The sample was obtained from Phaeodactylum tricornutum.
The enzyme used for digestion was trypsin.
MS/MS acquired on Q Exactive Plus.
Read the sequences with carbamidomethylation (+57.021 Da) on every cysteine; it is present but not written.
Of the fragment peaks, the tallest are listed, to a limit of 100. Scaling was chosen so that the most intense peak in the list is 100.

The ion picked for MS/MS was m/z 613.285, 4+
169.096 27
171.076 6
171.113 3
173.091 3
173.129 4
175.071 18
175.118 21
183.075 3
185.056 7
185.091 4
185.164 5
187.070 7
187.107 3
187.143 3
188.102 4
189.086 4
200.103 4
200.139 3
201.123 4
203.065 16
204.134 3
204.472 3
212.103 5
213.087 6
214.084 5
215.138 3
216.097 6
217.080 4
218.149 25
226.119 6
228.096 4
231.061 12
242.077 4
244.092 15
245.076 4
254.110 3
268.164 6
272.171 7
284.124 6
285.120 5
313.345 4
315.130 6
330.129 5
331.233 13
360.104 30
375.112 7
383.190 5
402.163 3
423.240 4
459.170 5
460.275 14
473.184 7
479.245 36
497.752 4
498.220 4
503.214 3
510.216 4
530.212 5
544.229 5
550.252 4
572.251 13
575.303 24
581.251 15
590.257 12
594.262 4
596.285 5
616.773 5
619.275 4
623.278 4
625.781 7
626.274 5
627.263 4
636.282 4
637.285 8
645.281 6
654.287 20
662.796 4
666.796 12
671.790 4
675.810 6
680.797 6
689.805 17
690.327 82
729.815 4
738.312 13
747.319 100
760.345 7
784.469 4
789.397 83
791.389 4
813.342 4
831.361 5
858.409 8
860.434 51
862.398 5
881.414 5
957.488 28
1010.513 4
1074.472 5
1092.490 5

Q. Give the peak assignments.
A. 169.10 is int PA | 171.08 is int TS-H2O | 171.11 is int AV | 175.07 is a2 | 185.06 is b2-H2O | 185.09 is int DP-CO | 187.07 is int AD | 189.09 is int TS | 200.10 is int AGA | 200.14 is y2-H2O | 201.12 is y2-NH3 | 203.07 is b2 | 213.09 is int DP | 216.10 is int SAG | 217.08 is int DE-CO | 218.15 is y2 | 231.06 is int DD | 242.08 is b3-H2O | 244.09 is int GAD | 245.08 is int DE | 268.16 is int PAV | 284.12 is int ADP | 315.13 is int AGAD | 330.13 is int VDD | 331.23 is y3 | 360.10 is int DDE | 375.11 is b4 | 383.19 is int DPAV | 459.17 is int VDDE | 460.28 is y4 | 473.18 is int DDEL | 479.25 is y9^2 | 498.22 is int PAVDD | 503.21 is b5 | 575.30 is y5 | 581.25 is b12-H2O^2 | 590.26 is b12^2 | 616.77 is b13-H2O^2 | 625.78 is b13^2 | 627.26 is int PAVDDE | 645.28 is b14-H2O^2 | 654.29 is b14^2 | 680.80 is b15-H2O^2 | 689.81 is b15^2 | 690.33 is y6 | 738.31 is b16-H2O^2 | 747.32 is b16^2 | 760.35 is b7 | 789.40 is y7 | 831.36 is b18^2 | 860.43 is y8 | 957.49 is y9 | 1074.47 is b11-H2O

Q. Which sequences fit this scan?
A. DSGDKKETSGSSAGADPAVDDELAK
Probability correct: 0.99

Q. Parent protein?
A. PspA/IM30 family protein (PTTT1_LOCUS54955, A0A8J9U0R0), residues 196 to 220.